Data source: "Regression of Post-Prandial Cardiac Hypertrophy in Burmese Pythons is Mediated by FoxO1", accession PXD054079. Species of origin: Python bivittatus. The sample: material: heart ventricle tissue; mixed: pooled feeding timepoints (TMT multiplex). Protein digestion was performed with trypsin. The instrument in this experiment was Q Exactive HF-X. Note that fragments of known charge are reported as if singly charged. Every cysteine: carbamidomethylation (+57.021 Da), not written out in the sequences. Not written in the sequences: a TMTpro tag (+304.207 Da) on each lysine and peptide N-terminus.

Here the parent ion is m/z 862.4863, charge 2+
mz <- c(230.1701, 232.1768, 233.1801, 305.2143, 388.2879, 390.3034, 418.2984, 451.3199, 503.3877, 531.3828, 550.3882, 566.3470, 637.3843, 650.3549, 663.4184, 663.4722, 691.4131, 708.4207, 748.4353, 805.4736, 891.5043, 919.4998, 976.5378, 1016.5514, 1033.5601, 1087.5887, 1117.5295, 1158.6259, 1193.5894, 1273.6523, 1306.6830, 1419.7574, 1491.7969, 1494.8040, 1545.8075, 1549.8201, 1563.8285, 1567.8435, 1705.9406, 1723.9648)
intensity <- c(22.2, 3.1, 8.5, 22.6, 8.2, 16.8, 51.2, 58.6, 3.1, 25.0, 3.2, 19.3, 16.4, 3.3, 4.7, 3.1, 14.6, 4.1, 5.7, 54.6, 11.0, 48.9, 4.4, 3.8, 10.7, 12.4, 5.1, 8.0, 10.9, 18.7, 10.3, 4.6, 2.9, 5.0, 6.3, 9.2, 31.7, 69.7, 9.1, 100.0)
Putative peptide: LLCGGNPAADK
Match probability: 0.99
Mods: only the fixed ones; Chemical formula: C62[13C]14H128N16[15N]4O22S; Theoretical neutral mass: 1722.9584 Da; Bond coverage: 9 of 10; Precursor neutral mass: 1722.958 Da; Residues whose order the peaks leave open: G5-N6
Labelled peaks: {"tag ion": 305.2143, "a1+": 390.3034, "b1+": 418.2984, "y1+": 451.3199, "a2+": 503.3877, "b2+": 531.3828, "y2+": 566.3470, "y3+": 637.3843, "a3+": 663.4184, "b3+": 691.4131, "y4+": 708.4207, "b4+": 748.4353, "y5+": 805.4736, "a6+": 891.5043, "b6+": 919.4998, "y7+": 976.5378, "b7+": 1016.5514, "y8+": 1033.5601, "b8+": 1087.5887, "b9+": 1158.6259, "y9+": 1193.5894, "b10+": 1273.6523, "y10+": 1306.6830, "prec+": 1723.9648}